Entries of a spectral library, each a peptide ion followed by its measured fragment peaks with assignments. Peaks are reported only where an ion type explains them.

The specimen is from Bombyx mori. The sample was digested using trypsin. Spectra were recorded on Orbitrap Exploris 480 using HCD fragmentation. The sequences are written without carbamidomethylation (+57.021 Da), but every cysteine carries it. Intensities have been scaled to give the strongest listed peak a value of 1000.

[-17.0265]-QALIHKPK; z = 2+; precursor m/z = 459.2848
110.072[841][immonium H] 129.103[1000][y1-18] 130.087[273][y1-17]
147.114[528][y1] 155.083[90][a2] 226.156[176][y2-18]
244.167[420][y2] 255.165[94][y4^2+] 296.164[78][b3]
311.708[99][y5^2+] 372.262[206][y3] 509.324[233][y4]
546.303[83][b5] 622.412[84][y5] 674.402[115][b6]
Match probability: 0.99

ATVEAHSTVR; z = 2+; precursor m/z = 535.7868
145.099[351][a2] 173.093[407][b2] 175.120[667][y1]
254.152[340][b3-18] 449.745[244][y8^2+] 462.271[408][y4]
599.334[570][y5] 670.369[663][y6] 799.410[1000][y7]
898.483[548][y8]
Match probability: 0.99